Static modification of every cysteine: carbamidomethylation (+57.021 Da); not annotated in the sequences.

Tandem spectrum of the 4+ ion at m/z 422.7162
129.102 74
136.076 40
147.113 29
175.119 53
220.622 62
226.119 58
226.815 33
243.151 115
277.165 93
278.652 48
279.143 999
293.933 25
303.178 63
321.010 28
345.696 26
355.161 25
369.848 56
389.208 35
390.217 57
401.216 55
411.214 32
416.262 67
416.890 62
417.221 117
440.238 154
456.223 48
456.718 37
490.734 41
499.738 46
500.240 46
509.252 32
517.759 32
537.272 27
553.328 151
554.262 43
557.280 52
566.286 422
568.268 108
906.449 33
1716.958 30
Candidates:
1. RREDPQESHLHQR (prob. 99%)
Theoretical neutral mass: 1686.8299 Da | Precursor error: +3.4 ppm | Intensity explained: 73% | Bond coverage: 9 of 12 | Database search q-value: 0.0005 | Protein match: DNA helicase (WBGene00094533, A0A8R1U6P2) | Organism: Pristionchus pacificus | Order not shown by the fragments: R1-D4
Annotation:
129.102 74 ?
136.076 40 ?
147.113 29 ?
175.119 53 y1
220.622 62 y3^2+
226.119 58 int. PQ
226.815 33 ?
243.151 115 ?
277.165 93 y4^2+
278.652 48 ?
279.143 999 b4^2+
293.933 25 ?
303.178 63 y2
321.010 28 ?
345.696 26 y5^2+
355.161 25 int. PQE
369.848 56 ?
389.208 35 y6^2+
390.217 57 ?
401.216 55 ?
411.214 32 ?
416.262 67 ?
416.890 62 ?
417.221 117 ?
440.238 154 y3
456.223 48 b7^2+
456.718 37 ?
490.734 41 b8-18^2+
499.738 46 b8^2+
500.240 46 b8^2+ iso1
509.252 32 y8-17^2+
517.759 32 y8^2+
537.272 27 ?
553.328 151 y4
554.262 43 ?
557.280 52 b4
566.286 422 y9^2+
568.268 108 b9^2+
906.449 33 y7
1716.958 30 ?

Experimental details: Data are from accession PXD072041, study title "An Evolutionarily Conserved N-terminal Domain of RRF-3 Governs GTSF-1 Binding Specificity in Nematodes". Species listed for the study: Caenorhabditis briggsae and Pristionchus pacificus. Conditions of this sample: material: whole animals (gravid adults); genotype: wild type; treatment: IgG control (rabbit IgG); time: adult; extract: immunoprecipitation. Enzymatic digestion was performed using trypsin. MS2 spectra: HCD, acquired on Q Exactive Plus.